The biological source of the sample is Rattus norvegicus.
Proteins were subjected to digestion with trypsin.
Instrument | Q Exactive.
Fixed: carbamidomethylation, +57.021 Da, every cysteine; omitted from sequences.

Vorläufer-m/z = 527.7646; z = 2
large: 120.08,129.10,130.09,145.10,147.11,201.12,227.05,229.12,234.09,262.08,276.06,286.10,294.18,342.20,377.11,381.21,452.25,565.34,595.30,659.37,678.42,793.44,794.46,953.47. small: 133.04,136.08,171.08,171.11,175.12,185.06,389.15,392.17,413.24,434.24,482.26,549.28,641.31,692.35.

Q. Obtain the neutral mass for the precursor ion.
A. Neutral mass: 1053.515 Da; formula: (m/z − 1.00728) × 2.

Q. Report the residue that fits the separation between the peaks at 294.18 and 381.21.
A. The gap amounts to 87.03; the matching residue is serine (S) at residue mass 87.03.

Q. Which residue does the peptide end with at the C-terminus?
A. Lysine (K).

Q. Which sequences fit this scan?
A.
- TCDILASFK - confident

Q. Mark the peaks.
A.
  147.11 y1
  294.18 y2
  381.21 y3
  452.25 y4
  565.34 y5
  678.42 y6
  793.44 y7
  953.47 y8
  262.08 b2
  377.11 b3
  129.10 y1-H2O
  130.09 y1-NH3
  434.24 y4-H2O
  234.09 a2
  201.12 internal DI-CO
  229.12 internal DI
  276.06 internal CD
  342.20 internal DIL
  389.15 internal CDI
  120.08 F immonium
  133.04 C(cam) immonium

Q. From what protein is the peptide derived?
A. Serpin B6 (Serpinb6a, A0ABK0LM84), residues 165 to 173.